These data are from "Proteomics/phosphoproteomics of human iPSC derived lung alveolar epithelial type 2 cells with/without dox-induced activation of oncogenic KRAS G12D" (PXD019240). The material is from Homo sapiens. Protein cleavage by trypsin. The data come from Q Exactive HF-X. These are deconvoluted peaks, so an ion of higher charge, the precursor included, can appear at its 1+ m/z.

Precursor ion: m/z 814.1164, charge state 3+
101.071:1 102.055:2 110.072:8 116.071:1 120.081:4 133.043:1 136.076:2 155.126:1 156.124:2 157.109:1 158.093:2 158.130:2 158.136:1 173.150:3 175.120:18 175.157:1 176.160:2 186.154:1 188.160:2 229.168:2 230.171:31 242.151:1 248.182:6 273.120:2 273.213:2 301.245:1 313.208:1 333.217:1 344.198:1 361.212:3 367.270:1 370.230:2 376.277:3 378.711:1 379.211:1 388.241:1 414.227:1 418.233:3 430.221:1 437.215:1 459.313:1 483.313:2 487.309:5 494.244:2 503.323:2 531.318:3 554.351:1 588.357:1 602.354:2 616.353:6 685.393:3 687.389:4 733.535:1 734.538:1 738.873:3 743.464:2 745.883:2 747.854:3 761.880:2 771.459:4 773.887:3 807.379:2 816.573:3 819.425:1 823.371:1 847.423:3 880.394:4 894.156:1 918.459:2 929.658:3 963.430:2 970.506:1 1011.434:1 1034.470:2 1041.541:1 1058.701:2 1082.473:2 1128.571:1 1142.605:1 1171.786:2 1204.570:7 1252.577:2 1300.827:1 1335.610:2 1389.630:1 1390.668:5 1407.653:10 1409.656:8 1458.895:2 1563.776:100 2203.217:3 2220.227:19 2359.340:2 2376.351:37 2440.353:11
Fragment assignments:
| m/z | ion |
|---|---|
| 102.055 | immonium E |
| 133.043 | immonium C(cam) |
| 230.171 | intact tag |
| 367.270 | y2^2 |
| 370.230 | b2-18 |
| 376.277 | y1 |
| 388.241 | b2 |
| 459.313 | a3 |
| 487.309 | b3 |
| 588.357 | a4 |
| 616.353 | b4 |
| 687.389 | b5 |
| 733.535 | y2 |
| 816.573 | y3-64 |
| 819.425 | a6 |
| 847.423 | b6 |
| 918.459 | b7 |
| 929.658 | y4-64 |
| 1058.701 | y5-64 |
| 1171.786 | y6-64 |
| 1300.827 | y7-64 |
| 1458.895 | y9-64 |
| 2440.353 | prec |
Plausible peptides:
  [TMT6plex]-GTVEAC[Carbamidomethyl]ASAEIEIM[Oxidation]K[TMT6plex]K[TMT6plex] (confidence 90%)
Modifications: a TMT 6/10/11-plex tag on the N-terminus, carbamidomethylation on C6, oxidation on M14, a TMT 6/10/11-plex tag on K15 and a TMT 6/10/11-plex tag on K16
Precursor mass error: -2.0 ppm
Intensity explained: 22%
Bonds covered: 8 of 15